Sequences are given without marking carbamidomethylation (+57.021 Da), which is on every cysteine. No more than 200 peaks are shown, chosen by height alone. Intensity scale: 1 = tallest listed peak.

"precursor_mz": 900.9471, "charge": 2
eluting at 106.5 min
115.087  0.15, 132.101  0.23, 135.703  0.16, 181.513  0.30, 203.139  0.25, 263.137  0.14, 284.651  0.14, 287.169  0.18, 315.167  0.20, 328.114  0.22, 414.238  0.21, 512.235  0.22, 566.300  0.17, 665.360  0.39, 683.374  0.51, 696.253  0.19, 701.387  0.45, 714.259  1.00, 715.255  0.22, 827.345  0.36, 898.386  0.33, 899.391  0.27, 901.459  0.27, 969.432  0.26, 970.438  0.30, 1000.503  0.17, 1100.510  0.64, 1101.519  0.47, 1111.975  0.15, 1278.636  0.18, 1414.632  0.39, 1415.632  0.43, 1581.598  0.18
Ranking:
#1 GTGVVTSVPSDSPDDIAAL (fairly high, 90%)
PTMs: none; Molecular formula: C76H125N19O31; Monoisotopic mass: 1799.8789 Da; Bonds covered: 7 of 18; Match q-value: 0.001; Precursor neutral mass: 1799.880 Da; Stretches of unproven order: G1-V4, T6-V8, P9-D11, S12-D15, I16-A17
Annotated peaks:
  132.10 y1
  203.14 y2
  315.17 b4
  328.11 internal PDD
  414.24 b5
  512.24 internal PDDIA
  683.37 b8-H2O
  701.39 b8
  1000.50 b11
  1100.51 y11
  1101.52 y11 isotope
  1414.63 b15
  1415.63 b15 isotope

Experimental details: Sample source (organism): Homo sapiens. The sample: strain: HEK293T; material: cells; genotype: overexpression of FLAG-tagged LARS; extract: anti-FLAG affinity purification, in-gel digest of LARS band. Proteins were proteolysed with trypsin. For these measurements the instrument was Orbitrap Eclipse.